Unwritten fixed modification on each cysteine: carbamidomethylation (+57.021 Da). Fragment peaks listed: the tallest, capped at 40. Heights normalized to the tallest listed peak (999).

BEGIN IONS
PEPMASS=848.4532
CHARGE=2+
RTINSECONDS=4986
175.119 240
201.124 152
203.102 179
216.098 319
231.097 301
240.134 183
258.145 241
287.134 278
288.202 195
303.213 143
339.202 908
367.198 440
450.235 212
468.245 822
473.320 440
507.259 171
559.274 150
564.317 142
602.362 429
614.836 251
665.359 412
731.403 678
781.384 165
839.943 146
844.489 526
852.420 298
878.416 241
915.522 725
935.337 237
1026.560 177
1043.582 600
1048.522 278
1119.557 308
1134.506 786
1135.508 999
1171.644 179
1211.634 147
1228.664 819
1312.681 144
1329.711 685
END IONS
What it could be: {"[Gln->pyro-Glu]-QVGVTGQQAIEEGLRK": 0.99}
Elemental formula: C72H122N22O25; Error: -1.9 ppm; Intensity explained: 70%; Backbone bonds with an ion: 10 of 15; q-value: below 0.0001; Species: Ruegeria pomeroyi
Peak identities: 201.12 -> internal VT | 240.13 -> a3 | 258.15 -> internal GVT | 287.13 -> internal TGQ | 303.21 -> y2 | 339.20 -> a4 | 367.20 -> b4 | 450.24 -> b5-H2O | 468.25 -> b5 | 473.32 -> y4 | 507.26 -> b6-H2O | 602.36 -> y5 | 614.84 -> y11^2 | 665.36 -> y12^2 | 731.40 -> y6 | 781.38 -> b8 | 839.94 -> precursor-NH3^2 | 844.49 -> y7 | 852.42 -> b9 | 915.52 -> y8 | 1026.56 -> y9-NH3 | 1043.58 -> y9 | 1171.64 -> y10 | 1211.63 -> y11-NH3 | 1228.66 -> y11 | 1312.68 -> y12-NH3 | 1329.71 -> y12

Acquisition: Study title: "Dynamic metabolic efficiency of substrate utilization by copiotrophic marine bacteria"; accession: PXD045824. Species in the dataset: Alteromonas macleodii and Ruegeria pomeroyi DSS-3. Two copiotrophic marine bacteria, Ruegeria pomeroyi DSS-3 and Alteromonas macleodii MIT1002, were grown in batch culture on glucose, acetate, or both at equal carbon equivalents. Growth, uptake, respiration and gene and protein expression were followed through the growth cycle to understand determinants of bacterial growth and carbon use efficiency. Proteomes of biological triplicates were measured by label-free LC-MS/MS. Proteins were proteolysed with trypsin. Source instrument: Orbitrap Fusion.